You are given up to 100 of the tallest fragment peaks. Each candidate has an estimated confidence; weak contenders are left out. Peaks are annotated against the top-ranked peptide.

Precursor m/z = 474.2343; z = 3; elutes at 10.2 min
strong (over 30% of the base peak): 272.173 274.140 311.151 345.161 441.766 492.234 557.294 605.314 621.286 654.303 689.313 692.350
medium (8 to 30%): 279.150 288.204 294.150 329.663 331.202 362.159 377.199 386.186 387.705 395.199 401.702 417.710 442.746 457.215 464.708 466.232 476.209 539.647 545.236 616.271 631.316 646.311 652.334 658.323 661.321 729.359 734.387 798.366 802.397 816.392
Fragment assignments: [(294.15, "y5-H2O(2+)"), (329.66, "b6(2+)"), (377.20, "y3"), (492.23, "y4"), (605.31, "y5"), (654.30, "y12(2+)"), (658.32, "b6"), (692.35, "y6"), (729.36, "b7"), (798.37, "b8-H2O"), (816.39, "b8")]
Top hit: ISRGEDASLDTEK
Confidence: near certain, 99%
Alternative assignments: n/a
Modified residues: none; Elemental formula: C57H97N17O25; Calculated mass: 1419.6842 Da; Share of listed intensity explained: 28%; Source protein: General secretion pathway protein E, N-terminal domain protein (MXAN_4666, Q1D3E1); Neutral mass: 1419.681 Da
Likely interfering peptide: SHHNVGGLPETM(ox)K (3+), giving b3 362.16, y3 395.20, b7 689.31, b8 802.40

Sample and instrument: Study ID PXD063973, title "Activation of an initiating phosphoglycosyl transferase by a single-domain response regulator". Source organism: Myxococcus xanthus DK 1622. Sample conditions: strain: DK1622 background; material: cells. Proteins were proteolysed with trypsin. Data were collected with HCD fragmentation on Orbitrap Exploris 480.